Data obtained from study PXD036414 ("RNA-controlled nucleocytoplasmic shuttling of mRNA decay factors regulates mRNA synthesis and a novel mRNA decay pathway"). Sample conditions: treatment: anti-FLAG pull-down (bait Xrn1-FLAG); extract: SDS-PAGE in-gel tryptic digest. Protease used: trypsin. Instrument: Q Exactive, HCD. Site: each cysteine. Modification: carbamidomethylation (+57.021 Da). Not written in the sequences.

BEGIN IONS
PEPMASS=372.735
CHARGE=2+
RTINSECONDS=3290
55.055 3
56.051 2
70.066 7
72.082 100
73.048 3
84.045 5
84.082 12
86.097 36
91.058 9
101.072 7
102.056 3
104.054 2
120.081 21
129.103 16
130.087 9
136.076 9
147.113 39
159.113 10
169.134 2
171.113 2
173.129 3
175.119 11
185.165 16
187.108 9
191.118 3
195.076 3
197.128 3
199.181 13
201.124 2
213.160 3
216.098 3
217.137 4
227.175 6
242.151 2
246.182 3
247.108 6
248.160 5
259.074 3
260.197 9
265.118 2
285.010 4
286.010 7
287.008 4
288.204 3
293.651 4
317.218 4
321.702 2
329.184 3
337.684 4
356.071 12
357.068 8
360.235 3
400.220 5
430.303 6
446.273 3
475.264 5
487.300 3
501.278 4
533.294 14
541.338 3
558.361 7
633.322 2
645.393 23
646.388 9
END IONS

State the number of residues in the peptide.
Number of residues: 7.

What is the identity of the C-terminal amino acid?
That is lysine (K).

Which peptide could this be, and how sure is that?
1. VSQLAVK, 0.99

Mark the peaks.
imm(V) = 72.082 | y1 = 147.113 | imm(L/I) = 86.097 | y6 = 645.393 | y1-H2O = 129.103 | imm(K-NH3) = 84.082 | a2 = 159.113 | y1-NH3 = 130.087 | b2 = 187.108 | imm(Q) = 101.072 | y5 = 558.361 | y4 = 430.303 | int. SQLA = 400.220 | imm(Q-NH3) = 84.045 | y3 = 317.218 | y2 = 246.182 | y5-NH3 = 541.338 | int. SQL = 329.184 | int. SQ = 216.098 | int. AV = 171.113 | int. QL = 242.151

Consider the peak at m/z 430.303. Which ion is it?
mz=430.303; ion=y4; description=the last 4 residues (LAVK), charge 1+

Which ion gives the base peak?
m/z 72.082 corresponds to imm(V), i.e. the immonium ion of valine.

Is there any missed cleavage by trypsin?
No missed cleavages.

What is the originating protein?
Coatomer subunit alpha (COP1, P53622), residues 487 to 493.